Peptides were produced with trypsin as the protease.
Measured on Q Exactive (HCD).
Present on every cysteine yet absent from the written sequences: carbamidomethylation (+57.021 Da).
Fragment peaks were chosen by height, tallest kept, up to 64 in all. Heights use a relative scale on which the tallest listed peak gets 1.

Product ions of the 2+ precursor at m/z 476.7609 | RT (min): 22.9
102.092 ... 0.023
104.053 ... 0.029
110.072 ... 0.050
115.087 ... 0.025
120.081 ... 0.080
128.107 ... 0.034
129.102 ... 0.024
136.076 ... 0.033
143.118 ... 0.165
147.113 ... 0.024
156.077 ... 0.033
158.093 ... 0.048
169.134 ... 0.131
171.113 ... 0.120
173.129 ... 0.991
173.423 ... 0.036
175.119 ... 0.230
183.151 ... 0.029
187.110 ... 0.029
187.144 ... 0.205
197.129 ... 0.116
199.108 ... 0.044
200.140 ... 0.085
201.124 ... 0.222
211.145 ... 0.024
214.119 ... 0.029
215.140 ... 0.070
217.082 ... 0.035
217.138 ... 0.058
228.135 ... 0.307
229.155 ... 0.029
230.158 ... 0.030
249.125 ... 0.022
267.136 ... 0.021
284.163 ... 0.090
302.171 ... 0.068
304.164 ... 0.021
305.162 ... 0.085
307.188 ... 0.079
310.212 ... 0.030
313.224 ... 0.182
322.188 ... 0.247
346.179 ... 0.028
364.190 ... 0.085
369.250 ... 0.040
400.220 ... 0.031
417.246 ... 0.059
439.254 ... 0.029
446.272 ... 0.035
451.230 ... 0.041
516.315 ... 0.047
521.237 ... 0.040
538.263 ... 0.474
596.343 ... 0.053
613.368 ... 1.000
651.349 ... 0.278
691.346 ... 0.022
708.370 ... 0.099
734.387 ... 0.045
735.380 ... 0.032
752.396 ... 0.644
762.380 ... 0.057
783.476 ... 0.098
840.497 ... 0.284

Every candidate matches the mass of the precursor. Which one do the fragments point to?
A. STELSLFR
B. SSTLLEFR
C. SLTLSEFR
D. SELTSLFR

C, peptide SLTLSEFR. b and y ions with a match: 2 for A, 3 for B, 8 for C and 3 for D.

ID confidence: 0.99
Interpreted peaks:
  120.08 imm. F
  158.09 y1-NH3
  173.13 a2
  175.12 y1
  187.14 internal LT-CO
  197.13 internal LT-H2O
  201.12 b2
  215.14 internal LT
  217.08 internal SE
  284.16 b3-H2O
  302.17 b3
  305.16 y2-NH3
  322.19 y2
  451.23 y3
  521.24 y4-NH3
  538.26 y4
  651.35 y5
  734.39 y6-H2O
  752.40 y6